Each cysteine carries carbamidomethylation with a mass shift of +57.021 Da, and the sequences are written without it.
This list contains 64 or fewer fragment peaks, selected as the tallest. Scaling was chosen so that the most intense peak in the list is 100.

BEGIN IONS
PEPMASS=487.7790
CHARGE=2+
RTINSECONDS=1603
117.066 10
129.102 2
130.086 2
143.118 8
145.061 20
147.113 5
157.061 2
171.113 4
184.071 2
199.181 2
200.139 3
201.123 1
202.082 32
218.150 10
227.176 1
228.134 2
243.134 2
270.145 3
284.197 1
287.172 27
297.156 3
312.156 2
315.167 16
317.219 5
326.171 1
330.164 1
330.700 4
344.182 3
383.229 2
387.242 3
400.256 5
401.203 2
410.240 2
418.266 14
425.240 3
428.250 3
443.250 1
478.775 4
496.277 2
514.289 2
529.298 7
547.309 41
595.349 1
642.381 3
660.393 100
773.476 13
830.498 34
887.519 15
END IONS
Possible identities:
#1 SGGLLETVAK (0.99)
Modified residues: none
Formula: C42H75N11O15
Error: -1.0 ppm
Intensity explained: 97%
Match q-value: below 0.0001
Protein match: Uncharacterized protein (FEAC_07740, A0A0D8FVP2)
Residues: 238-247
Measured neutral mass: 973.543 Da
Residues the ladder does not order: none
Fragment ions: 660.393 y6+ | 547.309 y5+ | 830.498 y8+ | 202.082 b3+ | 287.172 a4+ | 145.061 b2+ | 315.167 b4+ | 887.519 y9+ | 418.266 y4+ | 773.476 y7+ | 218.150 y2+ | 117.066 a2+ | 143.118 int GL-CO | 529.298 y5-H2O+ | 147.113 y1+ | 400.256 y4-H2O+ | 317.219 y3+ | 478.775 p-H2O++ | 171.113 int GL | 330.700 y6++ | 387.242 y7++ | 344.182 int LET | 428.250 b5+ | 642.381 y6-H2O+ | 297.156 b4-H2O+ | 200.139 y2-H2O+ | 228.134 int GGL | 243.134 int LE | 129.102 y1-H2O+ | 130.086 y1-NH3+ | 401.203 int ETVA | 199.181 int LL-CO | 312.156 int ETV-H2O | 184.071 b3-H2O+ | 410.240 b5-H2O+ | 201.123 y2-NH3+ | 227.176 int LL | 443.250 int LETV | 326.171 int LET-H2O | 284.197 int GLL | 330.164 int ETV

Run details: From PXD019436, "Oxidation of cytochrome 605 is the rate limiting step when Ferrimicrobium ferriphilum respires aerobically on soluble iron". The origin of the sample is Ferrimicrobium acidiphilum DSM 19497. Experimental condition: strain: DSM 19497; material: cells. For digestion, trypsin was used. Acquisition details: instrument Orbitrap Fusion, fragmentation HCD.